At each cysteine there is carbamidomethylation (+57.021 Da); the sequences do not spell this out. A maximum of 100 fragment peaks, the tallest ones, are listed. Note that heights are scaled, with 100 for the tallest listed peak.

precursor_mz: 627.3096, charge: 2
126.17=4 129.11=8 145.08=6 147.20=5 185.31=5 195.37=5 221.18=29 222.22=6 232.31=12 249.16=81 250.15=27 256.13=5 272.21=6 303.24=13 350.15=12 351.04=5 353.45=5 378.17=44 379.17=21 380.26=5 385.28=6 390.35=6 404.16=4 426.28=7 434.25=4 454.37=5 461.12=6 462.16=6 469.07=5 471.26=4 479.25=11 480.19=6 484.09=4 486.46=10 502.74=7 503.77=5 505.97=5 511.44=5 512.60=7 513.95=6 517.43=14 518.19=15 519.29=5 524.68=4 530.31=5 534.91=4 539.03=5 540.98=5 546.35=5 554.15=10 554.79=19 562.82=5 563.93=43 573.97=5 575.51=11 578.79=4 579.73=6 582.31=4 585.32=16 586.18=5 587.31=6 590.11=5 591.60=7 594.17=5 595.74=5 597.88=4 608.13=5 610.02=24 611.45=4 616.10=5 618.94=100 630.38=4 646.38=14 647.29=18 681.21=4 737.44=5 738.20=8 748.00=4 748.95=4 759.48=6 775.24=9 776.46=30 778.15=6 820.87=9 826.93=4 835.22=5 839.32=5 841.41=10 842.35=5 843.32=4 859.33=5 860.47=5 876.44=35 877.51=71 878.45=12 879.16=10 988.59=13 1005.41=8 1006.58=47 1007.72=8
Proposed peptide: (pyro)-QHETEETIRK (confidence 99%)
Modifications: cyclisation to pyroglutamate on the N-terminus
Chemical formula: C52H84N16O20
Theoretical neutral mass: 1252.6048 Da
Mass error: -0.1 ppm
Share of listed intensity explained: 25%
Bonds covered: 7 of 9
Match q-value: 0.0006
Source protein: Centrosomal protein of 112 kDa (CEP112, Q8N8E3)
Taxon: Homo sapiens
Order taken from the database: Q1-H2, T7-I8
Ion assignments: 129.11 y1-H2O; 147.20 y1; 221.18 a2; 249.16 b2; 303.24 y2; 350.15 a3; 378.17 b3; 461.12 b4-H2O; 462.16 b4-NH3; 479.25 b4; 517.43 y4; 646.38 y5; 737.44 b6; 876.44 y7; 988.59 y8-NH3

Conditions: The study's record names Homo sapiens and Human coronavirus OC43. Experimental condition: strain: HEK293; material: cells. Digestion protease: trypsin. How were the spectra acquired? On Orbitrap Fusion Lumos, using HCD. Fragment masses are of low resolution, good to about 0.5 m/z.